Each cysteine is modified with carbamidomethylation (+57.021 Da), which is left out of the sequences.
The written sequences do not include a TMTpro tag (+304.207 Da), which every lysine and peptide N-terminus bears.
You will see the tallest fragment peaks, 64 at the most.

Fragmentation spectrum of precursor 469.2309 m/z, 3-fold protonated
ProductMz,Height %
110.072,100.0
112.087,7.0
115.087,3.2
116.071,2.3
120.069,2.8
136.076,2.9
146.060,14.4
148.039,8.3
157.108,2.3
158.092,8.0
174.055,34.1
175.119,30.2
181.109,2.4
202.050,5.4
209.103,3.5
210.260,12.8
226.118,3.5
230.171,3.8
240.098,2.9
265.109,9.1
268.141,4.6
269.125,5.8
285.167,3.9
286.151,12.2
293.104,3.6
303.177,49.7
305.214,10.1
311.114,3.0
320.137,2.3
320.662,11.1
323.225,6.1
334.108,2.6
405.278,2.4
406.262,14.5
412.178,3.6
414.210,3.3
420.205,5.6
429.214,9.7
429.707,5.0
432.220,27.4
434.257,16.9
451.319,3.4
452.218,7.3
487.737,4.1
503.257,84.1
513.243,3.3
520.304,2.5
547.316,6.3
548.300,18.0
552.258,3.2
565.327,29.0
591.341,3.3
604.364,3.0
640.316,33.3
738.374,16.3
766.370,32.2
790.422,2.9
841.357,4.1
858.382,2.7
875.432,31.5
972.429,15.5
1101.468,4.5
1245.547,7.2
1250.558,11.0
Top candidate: ENW[Dioxidation]HAEQR
Certainty: fairly high, 90%
Chemical formula: C53[13C]7H89N17[15N]2O20 | Theoretical neutral mass: 1404.6707 Da | Matched intensity: 66% | Source protein: Laminin subunit gamma-1 (LAMC1, A0A9F2N4C2) | Taxon: Python bivittatus | Observed mass: 1404.671 Da | Residues the ladder does not order: none
Fragment matches:
y1	175.119
y2	303.177
y3	432.220
y4	503.257
y5	640.316
y5²⁺	320.662
y6	858.382
y7	972.429
b1	434.257
b2	548.300
b3	766.370
b4²⁺	452.218
b5²⁺	487.737
b6²⁺	552.258
y1-H2O	157.108
y1-NH3	158.092
y2-H2O	285.167
y2-NH3	286.151
y3-H2O	414.210
y6-NH3	841.357
a1	406.262
a2	520.304
a3	738.374
internal HA-CO	181.109
internal HA	209.103
Imm-H	110.072
Imm-R-NH3	112.087
tag ion	305.214

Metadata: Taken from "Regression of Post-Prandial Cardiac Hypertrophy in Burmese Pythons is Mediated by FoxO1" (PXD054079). Sample from Python bivittatus. The study asks how post-prandial cardiac hypertrophy in Burmese pythons regresses during fasting after a meal. Python ventricular tissue from several feeding timepoints (2 pythons per timepoint, 2 preparations per ventricle) was profiled by TMT-based proteomics alongside transcriptomics, and FoxO1 function was tested in cultured cardiomyocytes treated with post-fed python plasma. Experimental condition: material: heart ventricle tissue; mixed: pooled feeding timepoints (TMT multiplex). The peptides result from digestion with trypsin. Acquisition was done on Q Exactive HF-X. Note that fragments of known charge are reported as if singly charged.